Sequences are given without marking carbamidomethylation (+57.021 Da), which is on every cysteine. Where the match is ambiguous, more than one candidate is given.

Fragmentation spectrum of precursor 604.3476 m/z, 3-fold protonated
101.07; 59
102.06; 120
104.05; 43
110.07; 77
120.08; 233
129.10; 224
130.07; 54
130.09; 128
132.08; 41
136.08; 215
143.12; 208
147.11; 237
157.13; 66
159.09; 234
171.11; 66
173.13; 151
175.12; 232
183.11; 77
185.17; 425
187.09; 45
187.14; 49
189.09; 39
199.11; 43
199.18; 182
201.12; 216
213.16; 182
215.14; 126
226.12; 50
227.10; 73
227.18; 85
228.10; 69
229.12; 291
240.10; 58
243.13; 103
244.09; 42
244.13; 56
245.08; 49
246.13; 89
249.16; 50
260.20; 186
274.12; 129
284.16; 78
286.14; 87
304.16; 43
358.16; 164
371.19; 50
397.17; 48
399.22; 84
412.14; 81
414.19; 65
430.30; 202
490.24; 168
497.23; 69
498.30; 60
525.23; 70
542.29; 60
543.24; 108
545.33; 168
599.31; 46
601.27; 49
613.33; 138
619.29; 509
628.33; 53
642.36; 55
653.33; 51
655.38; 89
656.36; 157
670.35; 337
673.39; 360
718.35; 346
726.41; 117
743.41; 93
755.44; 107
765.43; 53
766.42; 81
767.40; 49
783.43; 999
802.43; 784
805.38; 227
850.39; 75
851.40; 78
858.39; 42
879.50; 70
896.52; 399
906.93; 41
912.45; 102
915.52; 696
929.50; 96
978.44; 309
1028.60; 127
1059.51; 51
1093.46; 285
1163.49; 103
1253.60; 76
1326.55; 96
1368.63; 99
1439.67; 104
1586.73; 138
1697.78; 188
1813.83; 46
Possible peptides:
1. GIDKQGALLLEQDGIIK, 99%
Chemical formula: C80H139N21O26
Calculated monoisotopic mass: 1810.0200 Da
Cleavages seen: 14 of 16
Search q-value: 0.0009
Protein match: Bifunctional ligase/repressor BirA (birA, P06709)
Position in protein: 291-307
Measured neutral mass: 1810.021 Da
Identified fragments: imm Q 101.07, imm E 102.06, y_1-H2O 129.10, y_1-NH3 130.09, a_2 143.12, y_1 147.11, b_2 171.11, y_3^2 187.14, b_4-NH3^2 199.11, y_2 260.20, b_3 286.14, internal LEQ 371.19, y_4 430.30, b_5 542.29, y_5 545.33, b_6 599.31, a_7 642.36, b_7-NH3 653.33, y_6-H2O 655.38, y_6-NH3 656.36, b_7 670.35, y_6 673.39, a_8 755.44, b_8-H2O 765.43, b_8-NH3 766.42, b_8 783.43, y_7 802.43, b_9-NH3 879.50, b_9 896.52, y_8 915.52, y_9 1028.60

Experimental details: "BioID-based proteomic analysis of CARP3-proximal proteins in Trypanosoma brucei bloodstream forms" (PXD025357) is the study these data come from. Organism of origin: Trypanosoma brucei. Proteins were subjected to digestion with trypsin. For these measurements the instrument was Q Exactive. Multiply charged fragments may be listed at their singly charged m/z, since the data were charge-deconvoluted.